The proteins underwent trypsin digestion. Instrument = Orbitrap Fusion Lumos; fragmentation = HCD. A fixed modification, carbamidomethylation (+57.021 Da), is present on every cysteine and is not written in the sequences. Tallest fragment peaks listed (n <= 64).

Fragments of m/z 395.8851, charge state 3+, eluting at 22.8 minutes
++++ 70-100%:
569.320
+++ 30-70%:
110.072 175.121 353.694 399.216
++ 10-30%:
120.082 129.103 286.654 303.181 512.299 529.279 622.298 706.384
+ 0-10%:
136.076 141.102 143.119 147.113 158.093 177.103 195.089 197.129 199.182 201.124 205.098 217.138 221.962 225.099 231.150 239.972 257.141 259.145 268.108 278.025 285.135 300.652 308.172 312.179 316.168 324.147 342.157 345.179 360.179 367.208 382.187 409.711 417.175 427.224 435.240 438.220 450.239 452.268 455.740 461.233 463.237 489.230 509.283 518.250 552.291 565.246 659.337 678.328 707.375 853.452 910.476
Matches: {"KFGFHGISHR": "99%"}
Modified residues: none
Formula: C55H80N18O12
Matched intensity: 70%
Bond coverage: 9 of 9
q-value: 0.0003
Measured neutral mass: 1184.633 Da
Residues whose order the peaks leave open: none
Peak identities: 175.121 is y1 +R, 312.179 is y2 +H, 399.216 is y3 +S, 512.299 is y4 +I, 569.320 is y5 +G, 706.384 is y6 +H, 353.694 is y6^2, 853.452 is y7 +F, 427.224 is y7^2, 910.476 is y8 +G, 455.740 is y8^2, 529.279 is y9^2 +F, 158.093 is y1-NH3, 382.187 is y3-NH3, 552.291 is y5-NH3, 345.179 is y6-NH3^2, 259.145 is b2-NH3, 316.168 is b3-NH3, 463.237 is b4-NH3, 300.652 is b5-NH3^2, 177.103 is int FG-CO, 195.089 is int HG, 201.124 is int IS, 205.098 is int FG, 225.099 is int SH, 257.141 is int FH-CO, 285.135 is int FH, 308.172 is int HGI, 342.157 is int GFH, 489.230 is int FGFH, 110.072 is immonium H, 120.082 is immonium F